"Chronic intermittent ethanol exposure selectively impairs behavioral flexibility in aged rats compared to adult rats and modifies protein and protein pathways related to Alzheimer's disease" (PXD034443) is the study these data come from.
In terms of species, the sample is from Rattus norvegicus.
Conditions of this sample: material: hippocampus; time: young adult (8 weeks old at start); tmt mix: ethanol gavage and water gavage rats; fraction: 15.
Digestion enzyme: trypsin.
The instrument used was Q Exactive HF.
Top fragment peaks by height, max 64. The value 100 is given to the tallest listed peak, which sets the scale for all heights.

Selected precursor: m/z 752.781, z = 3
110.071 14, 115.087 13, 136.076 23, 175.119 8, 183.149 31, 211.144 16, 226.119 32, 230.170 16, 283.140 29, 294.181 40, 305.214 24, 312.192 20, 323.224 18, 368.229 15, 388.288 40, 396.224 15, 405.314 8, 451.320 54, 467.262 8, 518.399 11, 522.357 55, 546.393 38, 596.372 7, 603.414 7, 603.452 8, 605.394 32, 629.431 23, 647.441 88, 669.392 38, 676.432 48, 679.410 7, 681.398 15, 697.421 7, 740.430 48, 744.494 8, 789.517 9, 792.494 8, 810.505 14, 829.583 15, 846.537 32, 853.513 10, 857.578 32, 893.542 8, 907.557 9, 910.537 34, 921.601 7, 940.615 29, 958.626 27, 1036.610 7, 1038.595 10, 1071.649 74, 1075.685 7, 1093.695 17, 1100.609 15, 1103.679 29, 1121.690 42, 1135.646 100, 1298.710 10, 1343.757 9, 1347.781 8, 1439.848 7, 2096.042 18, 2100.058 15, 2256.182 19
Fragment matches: immonium Y 136.076 | int. PI-CO 183.149 | int. PI 211.144 | int. PQ 226.119 | int. PQG 283.140 | int. LTP-H2O 294.181 | cleaved tag 305.214 | int. LTP 312.192 | int. PQGL 396.224 | a1 405.314 | y1 451.320 | int. PQGLA 467.262 | a2 518.399 | y2 522.357 | b2 546.393 | y3-CH4SO 605.394 | b3-H2O 629.431 | b3 647.441 | y3 669.392 | y4-CH4SO 676.432 | y4 740.430 | b4 744.494 | y5-CH4SO 789.517 | a5 829.583 | y6-CH4SO 846.537 | y5 853.513 | b5 857.578 | y6 910.537 | b6-H2O 940.615 | b6 958.626 | y7 1038.595 | y8-CH4SO 1071.649 | a7 1093.695 | b7-H2O 1103.679 | b7 1121.690 | y8 1135.646 | y9 1298.710
Peptide call: K[+304.2071]LTPITYPQGLAM[+15.9949]AK[+304.2071]
Confidence in the match: 99%
Modified residues: a TMTpro tag on K1, oxidation on M13 and a TMTpro tag on K15 | Chemical formula: C91[13C]14H176N20[15N]4O27S | Theoretical neutral mass: 2255.3209 Da | Order not shown by the fragments: K1-L2